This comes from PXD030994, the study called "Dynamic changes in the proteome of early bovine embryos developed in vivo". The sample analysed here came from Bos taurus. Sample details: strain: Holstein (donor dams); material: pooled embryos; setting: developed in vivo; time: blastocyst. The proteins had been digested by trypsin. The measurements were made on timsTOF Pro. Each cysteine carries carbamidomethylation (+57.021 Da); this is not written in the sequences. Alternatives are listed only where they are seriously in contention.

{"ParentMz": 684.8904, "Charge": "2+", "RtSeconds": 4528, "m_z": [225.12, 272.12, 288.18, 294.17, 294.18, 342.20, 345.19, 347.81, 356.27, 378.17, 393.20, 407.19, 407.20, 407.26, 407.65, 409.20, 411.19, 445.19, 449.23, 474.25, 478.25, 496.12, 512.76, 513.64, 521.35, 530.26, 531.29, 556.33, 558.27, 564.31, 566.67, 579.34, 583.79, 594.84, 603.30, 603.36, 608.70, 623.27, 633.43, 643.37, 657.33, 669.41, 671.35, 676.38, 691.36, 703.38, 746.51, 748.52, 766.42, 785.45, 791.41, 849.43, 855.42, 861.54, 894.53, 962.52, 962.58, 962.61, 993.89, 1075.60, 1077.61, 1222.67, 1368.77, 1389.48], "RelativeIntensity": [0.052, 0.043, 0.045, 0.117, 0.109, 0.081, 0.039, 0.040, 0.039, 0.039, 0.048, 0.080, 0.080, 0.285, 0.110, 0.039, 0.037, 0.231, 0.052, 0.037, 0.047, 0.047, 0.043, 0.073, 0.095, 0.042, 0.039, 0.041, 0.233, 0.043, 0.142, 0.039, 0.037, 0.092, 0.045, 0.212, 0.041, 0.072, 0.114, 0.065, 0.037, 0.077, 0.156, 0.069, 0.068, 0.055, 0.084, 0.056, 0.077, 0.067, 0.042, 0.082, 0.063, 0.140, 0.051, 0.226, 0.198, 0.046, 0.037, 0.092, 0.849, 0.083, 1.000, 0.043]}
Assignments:
mz,ion
294.18,y2
407.26,y3
633.43,y5
746.51,y6
861.54,y7
962.58,y8
1077.61,y9
603.36,y10 2+
407.19,b3
623.27,b5
849.43,b7
962.52,b8
1075.60,b9
1222.67,b10
594.84,y10-NH3 2+
676.38,precursor-NH3 2+
1368.77,precursor
342.20,internal DLL
445.19,internal DTDL
Call: YKDTDLLILFK
Posterior probability: 99%
Modified residues: none | Chemical formula: C66H105N13O18 | Calculated mass: 1367.7701 Da | Precursor error: -2.8 ppm | Intensity explained: 60% | Bonds covered: 10 of 10 | Protein match: Lupus La protein homolog (SSB, P10881) | Taxon: Bos taurus | Residues whose order the peaks leave open: none